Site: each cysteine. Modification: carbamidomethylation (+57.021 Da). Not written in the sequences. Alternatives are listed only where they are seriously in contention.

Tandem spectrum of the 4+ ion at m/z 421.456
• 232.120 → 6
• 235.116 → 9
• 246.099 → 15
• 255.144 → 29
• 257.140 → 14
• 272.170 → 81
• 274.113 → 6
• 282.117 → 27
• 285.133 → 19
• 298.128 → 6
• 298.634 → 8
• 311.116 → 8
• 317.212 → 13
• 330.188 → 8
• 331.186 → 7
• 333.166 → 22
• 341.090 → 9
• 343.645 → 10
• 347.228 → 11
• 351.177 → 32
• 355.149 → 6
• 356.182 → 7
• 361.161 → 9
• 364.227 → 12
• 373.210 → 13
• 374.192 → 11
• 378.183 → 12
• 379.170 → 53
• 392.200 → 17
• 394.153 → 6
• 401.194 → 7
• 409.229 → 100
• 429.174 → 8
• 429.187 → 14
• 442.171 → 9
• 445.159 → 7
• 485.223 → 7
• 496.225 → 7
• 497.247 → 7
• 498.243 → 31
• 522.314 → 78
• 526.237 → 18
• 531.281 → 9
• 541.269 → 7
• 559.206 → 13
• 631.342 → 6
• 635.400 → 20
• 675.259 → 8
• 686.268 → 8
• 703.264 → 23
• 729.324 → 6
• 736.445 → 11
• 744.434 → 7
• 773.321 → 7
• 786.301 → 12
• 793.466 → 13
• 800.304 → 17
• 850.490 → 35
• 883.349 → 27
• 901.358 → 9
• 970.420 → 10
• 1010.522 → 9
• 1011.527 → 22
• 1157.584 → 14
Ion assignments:
272.17  y2
409.23  y3
522.31  y4
635.40  y5
736.45  y6
793.47  y7
850.49  y8
1010.52  y9
1157.58  y10
526.24  b5
255.14  y2-NH3
392.20  y3-NH3
497.25  y9-NH3++
498.24  a5
235.12  int(HP)
257.14  int(HF-CO)
282.12  int(GSH)
285.13  int(HF)
379.17  int(PGSH)
429.19  int(GSHF)
686.27  int(PGSHFC)
Call: FPGSHFCGGTLIHPR [99%]
Mods: only the fixed ones | Formula: C76H111N23O19S | Monoisotopic mass: 1681.8147 Da | Matched intensity: 57% | Backbone bonds with an ion: 9 of 14 | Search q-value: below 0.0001 | Protein match: Myeloblastin (Prtn3, Q61096) | Measured neutral mass: 1681.795 Da | Order not fixed by the main ion series: F1-H5, P14-R15

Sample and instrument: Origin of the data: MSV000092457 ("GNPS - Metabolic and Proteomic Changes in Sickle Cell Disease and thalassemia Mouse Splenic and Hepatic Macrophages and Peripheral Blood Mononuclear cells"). Organism: Mus musculus. Experimental condition: material: spleen macrophages; health: beta-thalassemia; genotype: Hbbth3/+ (heterozygous beta1/beta2 globin deletion). Digestion was done with trypsin. Recorded on timsTOF Pro 2.